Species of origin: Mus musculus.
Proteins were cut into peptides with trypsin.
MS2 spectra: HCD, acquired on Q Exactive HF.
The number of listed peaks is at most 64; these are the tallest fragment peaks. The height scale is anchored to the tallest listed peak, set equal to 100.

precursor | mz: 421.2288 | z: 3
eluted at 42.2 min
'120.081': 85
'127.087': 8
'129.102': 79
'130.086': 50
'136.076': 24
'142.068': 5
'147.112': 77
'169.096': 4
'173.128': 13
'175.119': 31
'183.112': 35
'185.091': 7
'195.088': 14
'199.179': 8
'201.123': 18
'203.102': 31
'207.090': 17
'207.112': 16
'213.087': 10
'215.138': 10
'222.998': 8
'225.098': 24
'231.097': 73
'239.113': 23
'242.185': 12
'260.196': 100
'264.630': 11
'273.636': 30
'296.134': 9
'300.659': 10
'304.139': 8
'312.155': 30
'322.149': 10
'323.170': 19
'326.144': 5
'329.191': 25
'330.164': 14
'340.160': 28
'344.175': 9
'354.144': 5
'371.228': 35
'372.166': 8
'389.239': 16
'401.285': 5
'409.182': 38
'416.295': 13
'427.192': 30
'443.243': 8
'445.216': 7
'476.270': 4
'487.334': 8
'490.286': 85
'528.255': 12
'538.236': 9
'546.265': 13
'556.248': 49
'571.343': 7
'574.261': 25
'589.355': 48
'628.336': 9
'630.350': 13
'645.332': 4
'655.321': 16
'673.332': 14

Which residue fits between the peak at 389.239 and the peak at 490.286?
The gap is 101.047, which matches threonine (T), residue mass 101.048.

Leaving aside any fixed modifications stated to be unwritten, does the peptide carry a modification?
No, nothing to report.

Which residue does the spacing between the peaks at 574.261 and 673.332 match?
Observed 99.071, residue mass 99.068, matched to valine (V).

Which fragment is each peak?
F immonium	120.08
y1-H2O+	129.10
y1-NH3+	130.09
y1+	147.11
internal VT-CO	173.13
internal VT-H2O	183.11
b2-H2O+	185.09
internal VT	201.12
b2+	203.10
internal TE-H2O	213.09
internal HS	225.10
internal TE	231.10
internal TH	239.11
y2-H2O+	242.19
y2+	260.20
internal VTE-H2O	312.16
b3-H2O+	322.15
internal THS	326.14
internal VTE	330.16
b3+	340.16
y3-H2O+	371.23
internal HSF	372.17
y3+	389.24
b4-H2O+	409.18
b4+	427.19
y4+	490.29
a5+	546.27
b5-H2O+	556.25
y5-H2O+	571.34
b5+	574.26
y5+	589.36
a6+	645.33
b6-H2O+	655.32
b6+	673.33

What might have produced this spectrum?
TTHSFVVTELK
Probability correct: 99%
Other possibilities: -

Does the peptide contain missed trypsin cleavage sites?
Zero missed sites.

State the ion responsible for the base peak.
The signal at m/z 260.196 corresponds to y2+, namely the last 2 residues (LK), charge 1+.